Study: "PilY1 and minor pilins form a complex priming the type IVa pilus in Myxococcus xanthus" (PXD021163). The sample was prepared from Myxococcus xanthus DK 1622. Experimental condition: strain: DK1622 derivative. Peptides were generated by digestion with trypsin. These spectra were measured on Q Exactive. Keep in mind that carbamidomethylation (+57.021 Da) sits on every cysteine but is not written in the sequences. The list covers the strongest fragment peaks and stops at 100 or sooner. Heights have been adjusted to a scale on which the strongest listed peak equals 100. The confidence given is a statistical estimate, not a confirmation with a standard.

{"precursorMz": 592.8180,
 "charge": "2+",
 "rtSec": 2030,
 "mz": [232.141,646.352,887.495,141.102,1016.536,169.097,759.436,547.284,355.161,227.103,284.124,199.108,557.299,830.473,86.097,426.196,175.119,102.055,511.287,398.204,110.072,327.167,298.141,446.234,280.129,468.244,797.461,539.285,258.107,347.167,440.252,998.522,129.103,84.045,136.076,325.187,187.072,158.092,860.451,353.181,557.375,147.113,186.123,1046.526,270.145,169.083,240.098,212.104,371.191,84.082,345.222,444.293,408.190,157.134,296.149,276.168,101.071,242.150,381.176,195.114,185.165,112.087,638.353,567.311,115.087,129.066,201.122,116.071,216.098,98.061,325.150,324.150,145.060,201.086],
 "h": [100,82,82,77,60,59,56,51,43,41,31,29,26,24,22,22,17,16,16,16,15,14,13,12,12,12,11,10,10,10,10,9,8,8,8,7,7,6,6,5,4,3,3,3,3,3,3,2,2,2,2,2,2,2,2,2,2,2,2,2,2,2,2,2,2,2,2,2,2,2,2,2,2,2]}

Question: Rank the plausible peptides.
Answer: APEGAIVTVDGR
Reliability: secure

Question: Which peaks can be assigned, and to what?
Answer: 175.119 y1, 232.141 y2, 347.167 y3, 446.234 y4, 547.284 y5, 646.352 y6, 759.436 y7, 830.473 y8, 887.495 y9, 1016.536 y10, 557.299 y11 2+, 169.097 b2, 298.141 b3, 355.161 b4, 426.196 b5, 539.285 b6, 638.353 b7, 158.092 y1-NH3, 998.522 y10-H2O, 280.129 b3-H2O, 408.190 b5-H2O, 141.102 a2, 270.145 a3, 327.167 a4, 398.204 a5, 511.287 a6, 101.071 int. GA-CO, 129.066 int. GA, 187.072 int. EG, 199.108 int. PE-CO, 201.122 int. VT, 227.103 int. PE, 240.098 int. EGA-H2O, 242.150 int. GAI, 258.107 int. EGA, 284.124 int. PEG, 371.191 int. EGAI, 468.244 int. PEGAI, 567.311 int. PEGAIV, 84.045 immonium E-H2O, 86.097 immonium L/I, 102.055 immonium E, 112.087 immonium R-NH3

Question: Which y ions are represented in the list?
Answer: y1, y2, y3, y4, y5, y6, y7, y8, y9, y10 and y11.